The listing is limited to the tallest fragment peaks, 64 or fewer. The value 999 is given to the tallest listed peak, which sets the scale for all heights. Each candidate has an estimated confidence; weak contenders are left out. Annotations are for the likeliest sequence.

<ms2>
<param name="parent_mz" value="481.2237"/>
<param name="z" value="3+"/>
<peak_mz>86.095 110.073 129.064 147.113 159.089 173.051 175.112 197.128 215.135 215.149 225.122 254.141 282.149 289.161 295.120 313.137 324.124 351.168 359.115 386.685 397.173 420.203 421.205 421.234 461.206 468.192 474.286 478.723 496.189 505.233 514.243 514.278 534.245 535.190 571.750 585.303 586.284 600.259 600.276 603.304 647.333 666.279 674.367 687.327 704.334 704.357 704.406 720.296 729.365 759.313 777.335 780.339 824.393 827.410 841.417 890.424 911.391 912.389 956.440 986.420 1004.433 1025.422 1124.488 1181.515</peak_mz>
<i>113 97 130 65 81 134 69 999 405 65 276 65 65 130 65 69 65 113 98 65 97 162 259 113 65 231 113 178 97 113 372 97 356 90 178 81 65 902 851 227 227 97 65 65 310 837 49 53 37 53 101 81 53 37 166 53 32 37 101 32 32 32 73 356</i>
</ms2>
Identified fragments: {"L/I immonium": 86.095, "H immonium": 110.073, "a(2)": 215.135, "b(2)-H2O": 225.122, "b(3)-H2O": 282.149, "y(2)": 289.161, "b(4)-H2O": 397.173, "y(3)": 420.203, "y(7)^2+": 421.205, "y(8)^2+": 478.723, "y(9)-H2O^2+": 505.233, "y(9)^2+": 514.243, "y(4)": 534.245, "y(10)^2+": 571.750, "y(11)^2+": 600.259, "y(5)": 647.333, "y(6)-NH3": 687.327, "y(6)": 704.357, "b(7)-H2O": 720.296, "y(7)-NH3": 824.393, "y(7)": 841.417, "y(8)": 956.440, "b(10)-H2O": 1004.433, "y(10)-H2O": 1124.488, "y(11)-H2O": 1181.515}
Matches:
#1 EIGDADHGLNMNR - 0.99
Mods: none | Error: +5.3 ppm | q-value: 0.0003 | Source protein: PEP-dependent dihydroxyacetone kinase, ADP-binding subunit DhaL (dhaL, P76014) | Position in protein: 32-44 | Protein's organism: Escherichia coli

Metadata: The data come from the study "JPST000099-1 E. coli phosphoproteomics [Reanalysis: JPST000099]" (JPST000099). The biological material was derived from Escherichia coli. Conditions of this sample: extract: phosphopeptide enrichment. Digestion of the proteins employed trypsin. Mass spectrometer used: TripleTOF 5600.